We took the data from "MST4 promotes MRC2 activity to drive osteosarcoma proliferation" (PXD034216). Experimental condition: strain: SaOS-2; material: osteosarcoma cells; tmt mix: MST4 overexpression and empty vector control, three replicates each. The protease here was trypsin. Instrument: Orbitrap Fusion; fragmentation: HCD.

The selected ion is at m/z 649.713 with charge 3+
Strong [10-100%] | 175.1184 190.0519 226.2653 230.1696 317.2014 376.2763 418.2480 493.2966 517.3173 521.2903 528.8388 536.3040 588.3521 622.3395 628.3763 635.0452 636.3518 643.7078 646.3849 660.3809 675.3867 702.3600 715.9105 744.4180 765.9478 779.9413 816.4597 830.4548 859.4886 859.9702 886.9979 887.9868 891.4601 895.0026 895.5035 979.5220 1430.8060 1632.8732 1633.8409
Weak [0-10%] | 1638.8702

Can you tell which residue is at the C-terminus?
R, arginine.

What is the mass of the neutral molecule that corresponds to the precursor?
Neutral mass: 1946.117 Da; formula: (m/z − 1.00728) × 3.

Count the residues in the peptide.
15 residues in total.

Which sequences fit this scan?
  [+229.1629]-STVASSEAK[+229.1629]PAATIR [high, 99%]

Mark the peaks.
175.1184 → y1
628.3763 → y6
528.8388 → y8 2+
1430.8060 → y12
715.9105 → y12 2+
317.2014 → b1
418.2480 → b2
517.3173 → b3
588.3521 → b4
675.3867 → b5
891.4601 → b7
660.3809 → b9 2+
744.4180 → b11 2+
779.9413 → b12 2+
643.7078 → p-H2O 3+
230.1696 → tag ion

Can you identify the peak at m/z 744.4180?
The peak at m/z 744.4180 is the ion b11 2+, which here means the first 11 residues (STVASSEAKPA), charge 2+.

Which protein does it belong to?
Nuclear factor related to kappa-B-binding protein (NFRKB, Q6P4R8), residues 1075 to 1089.

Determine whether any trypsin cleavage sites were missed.
Missed sites: 0.

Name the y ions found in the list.
y1, y6, y8 and y12.